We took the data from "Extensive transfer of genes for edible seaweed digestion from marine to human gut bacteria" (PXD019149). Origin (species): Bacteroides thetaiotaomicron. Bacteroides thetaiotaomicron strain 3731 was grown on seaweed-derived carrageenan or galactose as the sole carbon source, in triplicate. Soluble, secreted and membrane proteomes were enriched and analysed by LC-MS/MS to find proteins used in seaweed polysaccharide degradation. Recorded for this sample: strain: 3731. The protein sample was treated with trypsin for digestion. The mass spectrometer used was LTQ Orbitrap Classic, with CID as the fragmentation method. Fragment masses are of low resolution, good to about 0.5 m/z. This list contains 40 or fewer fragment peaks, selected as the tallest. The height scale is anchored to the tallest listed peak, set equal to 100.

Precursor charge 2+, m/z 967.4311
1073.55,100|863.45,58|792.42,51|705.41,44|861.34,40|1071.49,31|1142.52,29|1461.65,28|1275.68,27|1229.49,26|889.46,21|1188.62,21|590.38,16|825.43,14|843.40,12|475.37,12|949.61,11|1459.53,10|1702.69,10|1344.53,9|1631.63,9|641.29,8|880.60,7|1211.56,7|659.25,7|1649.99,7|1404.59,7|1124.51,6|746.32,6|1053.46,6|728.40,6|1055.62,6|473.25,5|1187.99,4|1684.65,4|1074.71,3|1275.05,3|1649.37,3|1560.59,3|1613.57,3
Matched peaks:
* 475.37 = y5
* 590.38 = y6
* 705.41 = y7
* 792.42 = y8
* 863.45 = y9
* 1073.55 = y11
* 1188.62 = y12
* 1275.68 = y13
* 1404.59 = y14
* 1461.65 = y15
* 825.43 = y17^2
* 889.46 = y18^2
* 473.25 = b5
* 659.25 = b7
* 746.32 = b8
* 861.34 = b9
* 1071.49 = b11
* 1142.52 = b12
* 1229.49 = b13
* 1344.53 = b14
* 1459.53 = b15
* 1560.59 = b16
* 1631.63 = b17
* 1702.69 = b18
* 1055.62 = y11-H2O
* 641.29 = b7-H2O
* 728.40 = b8-H2O
* 843.40 = b9-H2O
* 1053.46 = b11-H2O
* 1124.51 = b12-H2O
* 1211.56 = b13-H2O
* 1613.57 = b17-H2O
* 1684.65 = b18-H2O
* 1074.71 = y11 isotope
Assignment: GVQGMGESDPIASN(+0.98)DTAAGR
Match confidence: 0.99
Also possible: none close
Modifications: deamidation on N14 | Chemical formula: C76H124N24O33S | Theoretical neutral mass: 1932.8483 Da | Precursor error: -0.4 ppm | Share of listed intensity explained: 95% | Bond coverage: 15 of 19 | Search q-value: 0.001 | Stretches of unproven order: G1-V2, G4-M5, P10-I11, G19-R20